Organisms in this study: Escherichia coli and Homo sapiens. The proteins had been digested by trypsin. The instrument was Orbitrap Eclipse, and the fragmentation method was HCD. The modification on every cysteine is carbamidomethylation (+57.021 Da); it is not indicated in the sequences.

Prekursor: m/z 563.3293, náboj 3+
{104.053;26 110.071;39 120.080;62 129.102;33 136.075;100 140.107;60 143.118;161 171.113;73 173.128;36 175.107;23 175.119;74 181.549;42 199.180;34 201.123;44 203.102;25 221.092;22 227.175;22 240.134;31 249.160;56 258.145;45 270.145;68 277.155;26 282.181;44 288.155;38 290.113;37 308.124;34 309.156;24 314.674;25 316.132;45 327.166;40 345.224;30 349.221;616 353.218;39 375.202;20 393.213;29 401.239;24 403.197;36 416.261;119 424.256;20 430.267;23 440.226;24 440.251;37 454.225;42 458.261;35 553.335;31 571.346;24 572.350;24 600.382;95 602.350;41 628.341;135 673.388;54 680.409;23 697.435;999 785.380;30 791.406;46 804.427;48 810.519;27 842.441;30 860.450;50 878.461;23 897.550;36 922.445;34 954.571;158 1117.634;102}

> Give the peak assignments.
Imm-Y 136.075, a2 143.118, b2 171.113, LS-CO internal 173.128, y1 175.119, LL-CO internal 199.180, LS internal 201.123, YG internal 221.092, LL internal 227.175, b3-H2O 240.134, LY-CO internal 249.160, b3 258.145, LSS-H2O internal 270.145, LY internal 277.155, PK[+56.0262] internal 282.181, LSS internal 288.155, YGS-H2O internal 290.113, YGS internal 308.124, b4-H2O 327.166, y3 345.224, y6^2+ 349.221, PK[+56.0262]A internal 353.218, LSSL internal 401.239, y4 416.261, PK[+56.0262]AA internal 424.256, a5 430.267, b5-H2O 440.251, b5 458.261, b6-H2O 553.335, b6 571.346, y5 600.382, y6-NH3 680.409, y6 697.435, y7 810.519, b9-H2O 860.450, b9 878.461, y8 897.550, y9 954.571, y10 1117.634

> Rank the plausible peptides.
GLSSLLYGSIPK[+56.0262]AAVR
Estimated probability: 0.90
Not ruled out: none close